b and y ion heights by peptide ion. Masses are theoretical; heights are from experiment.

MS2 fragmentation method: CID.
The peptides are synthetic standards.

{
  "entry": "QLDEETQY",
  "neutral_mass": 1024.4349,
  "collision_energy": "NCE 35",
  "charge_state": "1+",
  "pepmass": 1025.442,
  "Mz": [310.140,357.177,411.187,486.219,540.230,615.262,669.273,716.310,784.300,844.368,897.384],
  "intensity": [3,3,11,6,3,28,5,33,7,100,2],
  "ann": ["y(2)","b(3)","y(3)","b(4)","y(4)","b(5)","y(5)","b(6)","y(6)","b(7)","y(7)"]
}

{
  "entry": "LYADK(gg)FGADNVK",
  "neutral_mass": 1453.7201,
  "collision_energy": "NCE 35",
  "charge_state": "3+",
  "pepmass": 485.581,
  "Mz": [273.648,277.155,302.158,348.192,353.182,360.224,375.693,426.716,455.227,463.219,475.251,496.762,546.288,548.259,554.275,589.794,603.310,605.280,654.815,671.325,705.357,750.378,852.425],
  "intensity": [1,17,3,4,2,1,7,9,4,10,8,11,9,2,7,100,39,2,2,19,3,6,2],
  "ann": ["y(5)++","b(2)","y(6)++","b(3)","b(5)++","y(3)","y(7)++","b(6)++","b(7)++","b(4)","y(4)","y(8)++","y(5)","b(9)++","y(9)++","y(10)++","y(6)","b(10)++","b(11)++","y(11)++","b(5)","y(7)","b(6)"]
}

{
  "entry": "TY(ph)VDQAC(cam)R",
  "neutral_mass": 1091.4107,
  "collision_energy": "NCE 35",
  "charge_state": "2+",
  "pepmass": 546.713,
  "Mz": [175.119,335.150,345.085,406.187,444.153,534.245,559.180,649.272,687.239,748.341,758.276,918.306,991.370],
  "intensity": [4,17,81,31,28,22,13,56,8,100,5,4,4],
  "ann": ["y(1)","y(2)","b(2)","y(3)","b(3)","y(4)","b(4)","y(5)","b(5)","y(6)","b(6)","b(7)","y(7)"]
}

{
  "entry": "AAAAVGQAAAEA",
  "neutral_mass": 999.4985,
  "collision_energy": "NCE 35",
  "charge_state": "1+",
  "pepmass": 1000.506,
  "Mz": [384.224,569.304,617.289,640.341,711.378,716.357,782.416,787.394,858.432,911.458],
  "intensity": [2,6,5,14,23,3,30,3,3,100],
  "ann": ["b(5)","b(7)","y(7)","b(8)","b(9)","y(8)","b(10)","y(9)","y(10)","b(11)"]
}

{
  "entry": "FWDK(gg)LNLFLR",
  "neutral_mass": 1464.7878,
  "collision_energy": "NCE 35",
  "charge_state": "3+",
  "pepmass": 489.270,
  "Mz": [175.119,218.139,274.681,288.203,331.703,334.155,346.164,388.245,402.706,435.271,449.182,459.727,509.314,516.269,548.355,566.827,589.803,646.345,659.867,662.398,691.320,775.482,804.404,918.447],
  "intensity": [8,1,10,20,10,19,2,7,15,100,8,27,5,40,44,51,4,3,6,24,5,1,13,6],
  "ann": ["y(1)","y(3)++","y(4)++","y(2)","y(5)++","b(2)","b(4)++","y(6)++","b(5)++","y(3)","b(3)","b(6)++","y(7)++","b(7)++","y(4)","y(8)++","b(8)++","b(9)++","y(9)++","y(5)","b(4)","y(6)","b(5)","b(6)"]
}

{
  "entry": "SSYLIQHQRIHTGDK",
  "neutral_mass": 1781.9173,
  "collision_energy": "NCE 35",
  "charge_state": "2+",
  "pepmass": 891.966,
  "Mz": [319.161,338.135,420.209,451.219,546.289,557.268,564.303,610.318,666.860,670.352,682.365,692.361,723.402,732.889,761.400,804.934,818.913,826.453,829.420,848.450,954.512,957.479,1091.570,1113.580,1219.629,1226.664,1332.713,1363.723],
  "intensity": [2,3,8,5,1,6,2,1,3,4,7,1,7,2,3,3,100,9,8,4,8,5,13,8,8,15,3,12],
  "ann": ["y(3)","b(3)","y(4)","b(4)","y(9)++","y(5)","b(5)","y(10)++","y(11)++","y(6)","b(11)++","b(6)","y(12)++","b(12)++","b(13)++","y(13)++","b(14)++","y(7)","b(7)","y(14)++","y(8)","b(8)","y(9)","b(9)","y(10)","b(10)","y(11)","b(11)"]
}

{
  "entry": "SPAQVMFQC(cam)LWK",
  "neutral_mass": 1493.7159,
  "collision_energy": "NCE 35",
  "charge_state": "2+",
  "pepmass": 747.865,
  "Mz": [256.129,333.192,384.188,441.221,446.276,483.256,506.741,556.275,606.307,614.297,620.304,655.823,704.349,734.365,761.365,881.434,889.424,1012.474,1049.454,1111.543,1162.538,1239.601,1310.638,1348.618],
  "intensity": [8,17,20,8,20,27,12,9,32,17,21,21,64,29,9,50,17,100,9,61,14,15,9,20],
  "ann": ["b(3)","y(2)","b(4)","y(6)++","y(3)","b(5)","y(7)++","y(8)++","y(4)","b(6)","y(9)++","y(10)++","y(11)++","y(5)","b(7)","y(6)","b(8)","y(7)","b(9)","y(8)","b(10)","y(9)","y(10)","b(11)"]
}

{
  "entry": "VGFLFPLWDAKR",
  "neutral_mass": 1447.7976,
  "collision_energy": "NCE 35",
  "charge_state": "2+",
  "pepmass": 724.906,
  "Mz": [304.166,374.251,417.250,443.251,489.278,516.785,564.318,573.327,637.850,646.861,661.371,675.357,774.455,788.441,885.494,960.534,1032.562,1075.561,1145.647,1146.598,1274.693],
  "intensity": [5,3,4,6,4,9,11,6,3,11,3,13,2,4,100,2,30,2,5,3,1],
  "ann": ["b(3)","y(3)","b(4)","y(7)++","y(4)","y(8)++","b(5)","y(9)++","b(11)++","y(10)++","b(6)","y(5)","b(7)","y(6)","y(7)","b(8)","y(8)","b(9)","y(9)","b(10)","b(11)"]
}

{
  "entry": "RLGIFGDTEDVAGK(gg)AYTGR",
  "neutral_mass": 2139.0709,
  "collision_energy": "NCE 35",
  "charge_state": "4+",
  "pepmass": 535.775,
  "Mz": [167.098,232.140,248.629,270.192,284.148,289.487,294.187,313.167,322.698,327.214,333.188,346.189,380.211,384.532,405.217,427.546,430.735,433.728,440.298,461.228,469.246,495.256,496.251,499.571,518.780,525.271,548.950,552.770,567.289,576.294,587.366,602.304,603.304,605.295,624.302,636.987,637.822,640.815,644.388,655.994,661.997,666.333,691.339,748.852,759.415,777.363,787.402,822.921,850.897,860.462,866.448,904.452,937.485,1203.600],
  "intensity": [1,8,7,2,7,2,14,1,16,6,42,2,12,2,14,7,44,36,100,28,30,16,92,25,51,37,36,11,78,45,44,15,32,7,7,14,35,43,21,11,13,22,42,26,13,56,37,27,2,4,3,2,1,1],
  "ann": ["y(3)++","y(2)","y(4)++","b(2)","y(5)++","y(7)+++","b(5)++","y(8)+++","b(6)++","b(3)","y(3)","y(9)+++","b(7)++","y(10)+++","y(6)++","y(11)+++","b(8)++","y(7)++","b(4)","y(12)+++","y(8)++","b(9)++","y(4)","y(13)+++","y(9)++","b(14)+++","b(15)+++","b(10)++","y(5)","y(10)++","b(5)","b(11)++","b(16)+++","y(16)+++","y(17)+++","b(17)+++","b(12)++","y(11)++","b(6)","b(18)+++","y(18)+++","b(13)++","y(12)++","y(13)++","b(7)","y(14)++","b(14)++","b(15)++","y(15)++","b(8)","y(7)","b(16)++","y(8)","b(11)"]
}

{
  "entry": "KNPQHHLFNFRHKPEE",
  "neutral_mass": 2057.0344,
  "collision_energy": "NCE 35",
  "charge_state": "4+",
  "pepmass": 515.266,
  "Mz": [243.145,340.198,371.691,374.156,428.233,468.257,471.743,485.249,502.251,528.765,530.936,562.303,573.622,594.654,602.299,605.315,605.973,632.323,637.668,639.310,643.987,658.841,727.370,778.903,795.900],
  "intensity": [1,1,5,7,3,2,1,47,4,1,2,5,2,6,7,9,100,10,18,16,21,14,16,4,13],
  "ann": ["b(2)","b(3)","b(6)++","y(3)","b(7)++","b(4)","y(7)++","y(11)+++","y(4)","y(8)++","y(12)+++","b(13)+++","y(13)+++","b(14)+++","y(9)++","b(5)","y(14)+++","b(10)++","b(15)+++","y(5)","y(15)+++","y(10)++","y(11)++","b(12)++","y(12)++"]
}